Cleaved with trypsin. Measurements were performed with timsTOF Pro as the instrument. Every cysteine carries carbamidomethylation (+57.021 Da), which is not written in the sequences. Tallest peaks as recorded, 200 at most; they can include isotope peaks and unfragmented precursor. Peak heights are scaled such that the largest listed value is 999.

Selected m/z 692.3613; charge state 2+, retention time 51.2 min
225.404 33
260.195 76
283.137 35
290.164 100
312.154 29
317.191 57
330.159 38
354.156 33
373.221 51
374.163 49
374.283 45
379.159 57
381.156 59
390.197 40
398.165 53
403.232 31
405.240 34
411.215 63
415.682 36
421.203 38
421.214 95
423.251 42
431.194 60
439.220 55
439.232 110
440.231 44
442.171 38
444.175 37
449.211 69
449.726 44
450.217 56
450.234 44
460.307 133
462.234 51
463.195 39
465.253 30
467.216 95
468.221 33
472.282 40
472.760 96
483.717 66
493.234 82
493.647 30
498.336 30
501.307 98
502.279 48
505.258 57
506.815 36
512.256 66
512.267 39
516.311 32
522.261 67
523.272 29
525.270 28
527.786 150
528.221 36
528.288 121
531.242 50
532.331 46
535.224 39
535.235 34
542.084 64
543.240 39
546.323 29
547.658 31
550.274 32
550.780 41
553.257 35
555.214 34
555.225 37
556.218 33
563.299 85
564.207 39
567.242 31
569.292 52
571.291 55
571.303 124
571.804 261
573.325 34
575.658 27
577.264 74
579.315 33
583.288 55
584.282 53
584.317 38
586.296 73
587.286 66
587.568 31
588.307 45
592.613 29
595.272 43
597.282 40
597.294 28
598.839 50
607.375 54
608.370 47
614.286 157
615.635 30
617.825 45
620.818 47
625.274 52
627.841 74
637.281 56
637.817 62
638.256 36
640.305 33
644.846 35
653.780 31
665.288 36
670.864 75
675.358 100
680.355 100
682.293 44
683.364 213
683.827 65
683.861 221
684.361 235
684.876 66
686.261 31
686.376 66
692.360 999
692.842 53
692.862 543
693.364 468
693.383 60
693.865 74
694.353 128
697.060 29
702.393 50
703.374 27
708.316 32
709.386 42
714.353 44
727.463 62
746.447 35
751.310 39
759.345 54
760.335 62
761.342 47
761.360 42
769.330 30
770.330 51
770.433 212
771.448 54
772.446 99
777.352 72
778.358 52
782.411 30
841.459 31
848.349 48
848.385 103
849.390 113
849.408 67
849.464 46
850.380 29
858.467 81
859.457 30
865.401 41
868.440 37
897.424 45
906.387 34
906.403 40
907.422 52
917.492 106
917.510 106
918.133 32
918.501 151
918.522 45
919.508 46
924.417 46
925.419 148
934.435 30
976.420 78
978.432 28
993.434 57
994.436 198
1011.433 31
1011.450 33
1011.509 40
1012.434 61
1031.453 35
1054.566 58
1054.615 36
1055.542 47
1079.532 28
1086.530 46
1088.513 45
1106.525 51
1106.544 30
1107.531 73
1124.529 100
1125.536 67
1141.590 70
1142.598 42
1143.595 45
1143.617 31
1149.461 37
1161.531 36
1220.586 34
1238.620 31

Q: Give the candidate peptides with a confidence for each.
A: ELSHFYFSIIK
Reliability: firm, 99%

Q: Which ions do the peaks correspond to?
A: {"260.195": "y2", "460.307": "y4", "607.375": "y5", "770.433": "y6", "917.510": "y7", "1054.566": "y8", "527.786": "y8^2", "1141.590": "y9", "571.303": "y9^2", "627.841": "y10^2", "330.159": "b3", "467.216": "b4", "614.286": "b5", "777.352": "b6", "924.417": "b7", "1011.450": "b8", "1124.529": "b9", "312.154": "b3-H2O", "449.211": "b4-H2O", "759.345": "b6-H2O", "906.403": "b7-H2O", "993.434": "b8-H2O", "1106.525": "b9-H2O", "586.296": "a5", "683.364": "prec-H2O^2", "683.861": "prec-NH3^2", "692.360": "prec^2", "398.165": "internal YFS", "535.224": "internal SHFY", "468.221": "b4+i", "528.288": "y8^2+i", "684.361": "prec-NH3^2+i", "692.862": "prec^2+i", "693.364": "prec^2+2i", "693.865": "prec^2+3i", "778.358": "b6+i", "1125.536": "b9+i", "1142.598": "y9+i", "1143.595": "y9+2i"}

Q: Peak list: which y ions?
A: y2, y4, y5, y6, y7, y8, y9 and y10.

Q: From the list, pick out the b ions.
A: b3, b4, b5, b6, b7, b8 and b9.

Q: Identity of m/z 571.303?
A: Peak at m/z 571.303, assigned y9^2: the last 9 residues (SHFYFSIIK), charge 2+.

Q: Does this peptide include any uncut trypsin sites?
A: Zero.